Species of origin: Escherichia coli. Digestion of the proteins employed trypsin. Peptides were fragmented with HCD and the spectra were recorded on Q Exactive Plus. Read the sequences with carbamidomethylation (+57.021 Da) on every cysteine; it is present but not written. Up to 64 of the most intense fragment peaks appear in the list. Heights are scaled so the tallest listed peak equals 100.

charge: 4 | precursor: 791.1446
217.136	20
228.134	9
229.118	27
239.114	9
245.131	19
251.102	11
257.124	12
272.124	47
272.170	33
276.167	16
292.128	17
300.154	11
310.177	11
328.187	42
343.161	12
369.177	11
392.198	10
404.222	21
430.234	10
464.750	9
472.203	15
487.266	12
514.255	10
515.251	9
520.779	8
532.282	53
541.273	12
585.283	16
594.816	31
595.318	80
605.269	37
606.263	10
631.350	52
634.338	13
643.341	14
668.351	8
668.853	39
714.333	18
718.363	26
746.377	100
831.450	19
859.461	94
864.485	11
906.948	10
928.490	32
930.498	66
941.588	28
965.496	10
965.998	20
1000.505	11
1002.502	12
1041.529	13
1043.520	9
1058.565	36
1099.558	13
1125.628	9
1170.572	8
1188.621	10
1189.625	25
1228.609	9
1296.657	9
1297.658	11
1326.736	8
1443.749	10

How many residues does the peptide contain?
28 residues long.

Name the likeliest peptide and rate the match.
AEAAELEVDELKSQLADYQQALDVQQTR
Match confidence: 99%

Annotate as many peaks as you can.
746.38: y6
859.46: y7
930.50: y8
532.28: y4
631.35: y5
272.12: b3
328.19: internal-LDV
1058.57: y9
229.12: internal-EV
404.22: y3
714.33: b7
292.13: internal-YQ
276.17: y2
585.28: b6
472.20: b5
1041.53: y9-NH3
343.16: b4
257.12: internal-QQ
300.15: internal-LAD
906.95: b17++
430.23: y7++
515.25: y4-NH3
228.13: internal-VQ
520.78: y9-H2O++

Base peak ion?
The peak at m/z 746.377 is assigned to y6, which represents the last 6 residues (DVQQTR), charge 1+.

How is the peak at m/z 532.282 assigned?
m/z 532.282 is y4: the last 4 residues (QQTR), charge 1+.